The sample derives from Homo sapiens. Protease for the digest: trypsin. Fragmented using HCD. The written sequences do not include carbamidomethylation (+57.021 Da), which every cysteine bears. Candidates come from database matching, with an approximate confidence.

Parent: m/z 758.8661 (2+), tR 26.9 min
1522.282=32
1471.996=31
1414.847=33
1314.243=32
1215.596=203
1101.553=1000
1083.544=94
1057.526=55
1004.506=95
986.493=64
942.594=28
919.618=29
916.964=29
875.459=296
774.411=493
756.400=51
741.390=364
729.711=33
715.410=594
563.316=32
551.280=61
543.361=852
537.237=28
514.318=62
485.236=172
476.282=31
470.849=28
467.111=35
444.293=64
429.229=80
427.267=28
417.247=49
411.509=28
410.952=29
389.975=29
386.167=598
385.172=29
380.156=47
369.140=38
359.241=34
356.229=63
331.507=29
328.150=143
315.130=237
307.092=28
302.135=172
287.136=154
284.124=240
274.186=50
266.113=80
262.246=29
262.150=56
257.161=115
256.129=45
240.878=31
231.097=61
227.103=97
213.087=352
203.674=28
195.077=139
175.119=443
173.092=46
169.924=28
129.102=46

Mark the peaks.
y1 175.12; y2 262.15; y4 476.28; y5 563.32; y7 774.41; y8 875.46; y9 1004.51; y10 1101.55; y10++ 551.28; y11 1215.60; b2 231.10; b3 302.14; y7-H2O 756.40; y8-H2O++ 429.23; y9-H2O 986.49; y10-H2O 1083.54; b2-H2O 213.09; b3-H2O 284.12; internal TA 173.09; internal PE 227.10; internal TAN 287.14; internal PET 328.15

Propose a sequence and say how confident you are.
[Acetyl]-STANPETPNSTISR, 0.99

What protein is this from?
Deleted in azoospermia-like (DAZL, Q92904), residues 2 to 15.